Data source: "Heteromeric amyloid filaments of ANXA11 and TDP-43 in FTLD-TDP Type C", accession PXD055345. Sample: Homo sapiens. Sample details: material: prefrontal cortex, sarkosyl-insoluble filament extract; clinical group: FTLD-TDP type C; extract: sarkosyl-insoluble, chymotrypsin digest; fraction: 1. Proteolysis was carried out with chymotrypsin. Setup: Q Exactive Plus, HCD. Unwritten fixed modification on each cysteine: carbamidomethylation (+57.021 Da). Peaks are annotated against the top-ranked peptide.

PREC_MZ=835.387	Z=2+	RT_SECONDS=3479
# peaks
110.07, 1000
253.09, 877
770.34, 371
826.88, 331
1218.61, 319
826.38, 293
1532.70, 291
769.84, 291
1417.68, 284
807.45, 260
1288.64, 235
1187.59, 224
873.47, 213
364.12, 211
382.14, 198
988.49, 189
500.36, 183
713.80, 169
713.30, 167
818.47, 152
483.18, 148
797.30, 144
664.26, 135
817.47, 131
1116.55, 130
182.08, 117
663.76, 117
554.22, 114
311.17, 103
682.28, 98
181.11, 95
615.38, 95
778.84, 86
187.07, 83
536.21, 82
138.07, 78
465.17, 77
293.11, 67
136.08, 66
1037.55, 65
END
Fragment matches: imm(H) at 110.07, b_2 at 253.09, b_3-H2O at 364.12, b_3 at 382.14, b_4-H2O at 465.17, b_4 at 483.18, y_4 at 500.36, b_5-H2O at 536.21, b_5 at 554.22, y_5 at 615.38, b_11^2+ at 663.76, b_6-H2O at 664.26, b_6 at 682.28, b_12^2+ at 713.30, b_12^2+ isotope at 713.80, b_13^2+ at 769.84, b_13^2+ isotope at 770.34, b_7 at 797.30, prec-H2O^2+ at 826.38, prec-NH3^2+ at 826.88, y_7 at 873.47, y_8 at 988.49, y_9 at 1116.55, y_10 at 1187.59, y_11 at 1288.64, y_12 at 1417.68, y_13 at 1532.70
Best candidate: HDETAQDEEDRVLI (0.99)
Modified residues: none
Calculated mass: 1668.7591 Da
Cleavages seen: 12 of 13
From protein: Pleckstrin homology domain-containing family B member 1 (PLEKHB1, Q9UF11)
Position in protein: 55-68
Peptide ends: one end was not made by the enzyme